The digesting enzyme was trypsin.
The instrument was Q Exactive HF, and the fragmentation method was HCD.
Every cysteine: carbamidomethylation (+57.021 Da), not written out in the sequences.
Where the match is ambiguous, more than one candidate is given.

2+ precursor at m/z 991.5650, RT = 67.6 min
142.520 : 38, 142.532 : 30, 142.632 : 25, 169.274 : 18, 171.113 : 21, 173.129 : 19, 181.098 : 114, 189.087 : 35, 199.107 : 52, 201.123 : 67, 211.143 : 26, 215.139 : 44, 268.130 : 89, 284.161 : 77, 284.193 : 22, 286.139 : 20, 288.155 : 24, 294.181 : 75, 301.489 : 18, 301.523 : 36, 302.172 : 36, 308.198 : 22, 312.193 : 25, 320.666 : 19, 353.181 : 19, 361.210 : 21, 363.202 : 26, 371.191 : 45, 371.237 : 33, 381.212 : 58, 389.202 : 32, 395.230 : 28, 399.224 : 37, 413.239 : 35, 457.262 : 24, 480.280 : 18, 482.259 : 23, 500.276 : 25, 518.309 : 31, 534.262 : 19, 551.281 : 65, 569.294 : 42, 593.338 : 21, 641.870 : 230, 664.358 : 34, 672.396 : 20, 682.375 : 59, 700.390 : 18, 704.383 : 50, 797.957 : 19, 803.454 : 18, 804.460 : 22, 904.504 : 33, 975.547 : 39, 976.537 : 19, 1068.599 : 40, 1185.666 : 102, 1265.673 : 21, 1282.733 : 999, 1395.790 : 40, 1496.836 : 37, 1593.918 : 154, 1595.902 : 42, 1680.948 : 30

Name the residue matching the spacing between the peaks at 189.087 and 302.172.
Here the gap is 113.085, a match for leucine or isoleucine (L/I) with its residue mass of 113.084.

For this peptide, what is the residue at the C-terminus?
V, that is, valine.

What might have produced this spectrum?
TSISPTLPPLATVWFRPV - high, 99%

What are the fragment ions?
internal PT-CO 171.113, internal SI-CO 173.129, internal PT-H2O 181.098, b2+ 189.087, internal PT 199.107, internal SI 201.123, internal LP 211.143, y2+ 215.139, internal SPT-H2O 268.130, b3-H2O+ 284.161, internal SPT 286.139, internal SIS 288.155, internal PTL-H2O 294.181, b3+ 302.172, internal LPP 308.198, internal PTL 312.193, a4+ 361.210, b4-H2O+ 371.191, y3+ 371.237, b4+ 389.202, internal ISPT 399.224, internal PPLAT 480.280, y4+ 518.309, b6-H2O+ 569.294, y10++ 593.338, y11++ 641.870, a7+ 672.396, b7-H2O+ 682.375, b7+ 700.390, y5+ 704.383, y6+ 803.454, y7+ 904.504, y8+ 975.547, y10+ 1185.666, y11+ 1282.733, y12+ 1395.790, y13+ 1496.836, y14+ 1593.918, y15+ 1680.948

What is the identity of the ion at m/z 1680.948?
The ion at m/z 1680.948 is y15+, corresponding to the last 15 residues (SPTLPPLATVWFRPV), charge 1+.

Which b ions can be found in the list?
b2, b3, b4 and b7.

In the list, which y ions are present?
y2, y3, y4, y5, y6, y7, y8, y10, y11, y12, y13, y14 and y15.